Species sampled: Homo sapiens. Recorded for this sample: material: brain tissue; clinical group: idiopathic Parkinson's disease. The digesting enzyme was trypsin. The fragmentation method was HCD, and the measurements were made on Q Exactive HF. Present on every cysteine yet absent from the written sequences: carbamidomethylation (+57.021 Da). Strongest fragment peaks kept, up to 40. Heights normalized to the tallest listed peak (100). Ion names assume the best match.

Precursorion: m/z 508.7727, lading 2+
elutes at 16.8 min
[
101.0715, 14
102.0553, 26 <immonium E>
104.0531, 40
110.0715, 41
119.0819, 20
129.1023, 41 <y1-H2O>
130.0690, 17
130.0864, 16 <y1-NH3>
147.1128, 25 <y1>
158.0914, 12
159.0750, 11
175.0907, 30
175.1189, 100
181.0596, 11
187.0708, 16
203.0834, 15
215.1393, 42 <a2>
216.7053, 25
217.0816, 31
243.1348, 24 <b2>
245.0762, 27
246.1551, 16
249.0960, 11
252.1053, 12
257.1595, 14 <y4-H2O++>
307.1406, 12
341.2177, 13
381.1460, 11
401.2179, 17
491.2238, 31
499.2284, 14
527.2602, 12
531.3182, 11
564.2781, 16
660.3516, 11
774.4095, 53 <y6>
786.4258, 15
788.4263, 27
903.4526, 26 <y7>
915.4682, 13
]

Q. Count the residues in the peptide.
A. The peptide is 8 residues long.

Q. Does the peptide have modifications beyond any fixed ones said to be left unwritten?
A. None to report.

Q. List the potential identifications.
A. IENEEVRK
ID confidence: secure, 98%

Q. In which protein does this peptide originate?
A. SLIT-ROBO Rho GTPase-activating protein 3 (SRGAP3, O43295), residues 371 to 378.

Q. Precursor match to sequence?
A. Compared with the calculated m/z (508.7722), the error amounts to +1.0 ppm.

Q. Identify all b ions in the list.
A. b2.

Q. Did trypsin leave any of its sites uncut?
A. Yes; the enzyme missed 1, after R7.